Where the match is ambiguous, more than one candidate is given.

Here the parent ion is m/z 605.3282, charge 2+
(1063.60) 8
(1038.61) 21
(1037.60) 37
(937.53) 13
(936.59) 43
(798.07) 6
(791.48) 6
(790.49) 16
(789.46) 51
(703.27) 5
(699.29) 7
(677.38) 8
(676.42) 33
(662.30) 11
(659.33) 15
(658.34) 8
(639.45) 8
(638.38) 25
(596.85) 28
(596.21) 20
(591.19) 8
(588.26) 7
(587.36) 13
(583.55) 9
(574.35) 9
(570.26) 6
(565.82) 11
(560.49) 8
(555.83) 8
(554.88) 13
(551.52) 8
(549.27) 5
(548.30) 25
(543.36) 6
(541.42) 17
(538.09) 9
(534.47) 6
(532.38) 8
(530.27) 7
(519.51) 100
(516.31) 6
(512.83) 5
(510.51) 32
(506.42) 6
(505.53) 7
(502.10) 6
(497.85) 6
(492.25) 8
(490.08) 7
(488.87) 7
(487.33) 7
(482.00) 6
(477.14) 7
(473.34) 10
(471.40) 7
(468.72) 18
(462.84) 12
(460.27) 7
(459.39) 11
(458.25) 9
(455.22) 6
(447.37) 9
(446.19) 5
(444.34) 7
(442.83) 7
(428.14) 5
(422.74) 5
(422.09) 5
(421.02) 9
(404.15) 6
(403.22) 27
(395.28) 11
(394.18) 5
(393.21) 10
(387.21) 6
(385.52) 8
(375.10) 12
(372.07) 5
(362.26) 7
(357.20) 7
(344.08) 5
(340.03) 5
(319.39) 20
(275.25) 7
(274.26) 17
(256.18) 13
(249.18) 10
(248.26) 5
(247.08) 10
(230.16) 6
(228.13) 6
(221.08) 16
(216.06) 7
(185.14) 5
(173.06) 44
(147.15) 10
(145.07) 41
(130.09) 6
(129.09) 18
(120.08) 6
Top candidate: TATFIQTKGDK (high, 99%)
PTMs: none; Elemental formula: C53H88N14O18; Precursor mass error: +1.4 ppm; Share of listed intensity explained: 57%; Cleavages seen: 8 of 10; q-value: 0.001; From protein: Endoglucanase (Ccel_2392, B8I5I9); Residues: 153-163; Measured neutral mass: 1208.642 Da; Order taken from the database: K8-D10
Fragment ions:
mz,ion
120.08,immonium F
129.09,y1-H2O
145.07,a2
147.15,y1
173.06,b2
256.18,b3-H2O
274.26,b3
393.21,a4
395.28,y7^2+
403.22,b4-H2O
404.15,b4-H2O isotope
447.37,y4
468.72,y8^2+
510.51,y9-H2O^2+
516.31,b5-H2O
519.51,y9^2+
530.27,y5-H2O
532.38,b10^2+
534.47,b5
548.30,y5
549.27,y5 isotope
554.88,y10^2+
596.21,precursor-H2O^2+
658.34,y6-H2O
659.33,y6-NH3
662.30,b6
676.42,y6
677.38,y6 isotope
789.46,y7
790.49,y7 isotope
936.59,y8
937.53,y8 isotope
1037.60,y9
1038.61,y9 isotope
1063.60,b10

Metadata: Sample conditions: organism: Ruminiclostridium cellulolyticum + Desulfovibrio vulgaris + Methanospirillum hungatei + Methanosaeta concilii; strain: H10 + Hildenborough + JF-1 + GP6; material: cells (quad-culture cell pellet); medium: modified VM medium with 10 g/L cellulose. The sample was digested using trypsin. The spectra come from LTQ Orbitrap Elite, and fragmentation was by HCD. Fragment m/z values are accurate only to about 0.5.